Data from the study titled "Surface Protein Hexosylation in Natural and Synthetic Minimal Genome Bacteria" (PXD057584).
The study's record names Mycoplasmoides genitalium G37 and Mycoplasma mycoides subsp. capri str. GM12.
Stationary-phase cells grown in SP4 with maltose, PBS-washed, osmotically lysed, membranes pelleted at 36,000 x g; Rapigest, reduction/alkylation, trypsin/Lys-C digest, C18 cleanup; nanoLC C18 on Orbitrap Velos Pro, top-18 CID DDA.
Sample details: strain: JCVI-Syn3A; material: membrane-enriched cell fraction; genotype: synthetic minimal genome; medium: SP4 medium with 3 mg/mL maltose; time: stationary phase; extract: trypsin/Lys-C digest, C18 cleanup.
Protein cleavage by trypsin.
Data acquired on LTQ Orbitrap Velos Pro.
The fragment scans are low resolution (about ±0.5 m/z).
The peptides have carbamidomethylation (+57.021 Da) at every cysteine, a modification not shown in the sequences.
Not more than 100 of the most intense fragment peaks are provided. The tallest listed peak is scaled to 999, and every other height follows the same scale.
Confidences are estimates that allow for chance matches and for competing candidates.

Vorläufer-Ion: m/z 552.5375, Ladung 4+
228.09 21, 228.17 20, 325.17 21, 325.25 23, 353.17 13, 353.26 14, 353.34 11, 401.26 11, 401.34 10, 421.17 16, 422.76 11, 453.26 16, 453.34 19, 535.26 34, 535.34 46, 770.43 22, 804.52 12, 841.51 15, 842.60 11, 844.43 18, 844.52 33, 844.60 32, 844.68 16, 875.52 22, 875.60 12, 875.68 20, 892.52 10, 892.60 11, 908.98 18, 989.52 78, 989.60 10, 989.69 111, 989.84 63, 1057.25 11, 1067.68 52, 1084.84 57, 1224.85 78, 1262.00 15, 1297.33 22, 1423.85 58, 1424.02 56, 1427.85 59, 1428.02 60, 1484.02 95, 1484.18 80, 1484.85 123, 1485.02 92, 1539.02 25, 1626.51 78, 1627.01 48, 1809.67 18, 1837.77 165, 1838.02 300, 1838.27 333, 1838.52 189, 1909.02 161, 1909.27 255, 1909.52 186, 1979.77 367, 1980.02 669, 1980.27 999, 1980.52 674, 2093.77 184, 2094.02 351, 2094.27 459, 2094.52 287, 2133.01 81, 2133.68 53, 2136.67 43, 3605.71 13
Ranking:
1) INAAVRPEGLSYSTFM[Oxidation]HGLK (85%)
Protein match: Large ribosomal subunit protein bL20 (rplT, Q6MU20); Position in protein: 67-86; Neutral mass: 2206.121 Da; Residues whose order the peaks leave open: V5-K20
Peak assignments: y16 = 1838.27 | y17 = 1909.27 | y18 = 1980.27 | y19 = 2094.27 | b2 = 228.09